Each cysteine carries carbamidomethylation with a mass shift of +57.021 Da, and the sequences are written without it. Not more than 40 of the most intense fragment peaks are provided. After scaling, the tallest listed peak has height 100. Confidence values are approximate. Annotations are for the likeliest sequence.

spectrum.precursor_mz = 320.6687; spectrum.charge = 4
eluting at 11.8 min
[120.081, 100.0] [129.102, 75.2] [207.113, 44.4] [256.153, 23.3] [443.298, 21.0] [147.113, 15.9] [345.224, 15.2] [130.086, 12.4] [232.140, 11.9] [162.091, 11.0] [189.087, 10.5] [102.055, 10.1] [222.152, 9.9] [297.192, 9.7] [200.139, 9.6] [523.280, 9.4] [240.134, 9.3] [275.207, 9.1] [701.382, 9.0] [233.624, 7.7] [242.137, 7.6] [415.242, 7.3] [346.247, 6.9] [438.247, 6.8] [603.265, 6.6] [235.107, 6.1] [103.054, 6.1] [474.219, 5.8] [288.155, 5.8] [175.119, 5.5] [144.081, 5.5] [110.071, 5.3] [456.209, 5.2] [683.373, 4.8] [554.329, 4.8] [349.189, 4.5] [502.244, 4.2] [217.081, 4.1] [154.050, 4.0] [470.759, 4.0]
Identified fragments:
102.055,E immonium
120.081,F immonium
129.102,y1-H2O
130.086,y1-NH3
147.113,y1
189.087,internal-SE-CO
200.139,internal-AK
207.113,a2
217.081,internal-SE
222.152,y4^2
235.107,b2
275.207,y2
297.192,internal-PAK
346.247,y3
349.189,y9^3
415.242,y7^2
443.298,y4
470.759,y8-H2O^2
474.219,internal-SEKE
523.280,y9^2
554.329,y5-H2O
683.373,y6-H2O
701.382,y6
Matches:
- SFSEKEEPAKK, 99%
Modified residues: none; Elemental formula: C56H90N14O20; Calculated mass: 1278.6456 Da; Error: +0.1 ppm; Explained intensity: 74%; Bonds covered: 7 of 10; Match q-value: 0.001

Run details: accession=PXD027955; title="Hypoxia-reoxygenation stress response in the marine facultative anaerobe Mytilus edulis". The material is from Mytilus edulis. Experimental condition: material: digestive gland mitochondria; extract: phosphoprotein enrichment; treatment: normoxic control. Digestion protease: trypsin. Instrument of acquisition: Q Exactive.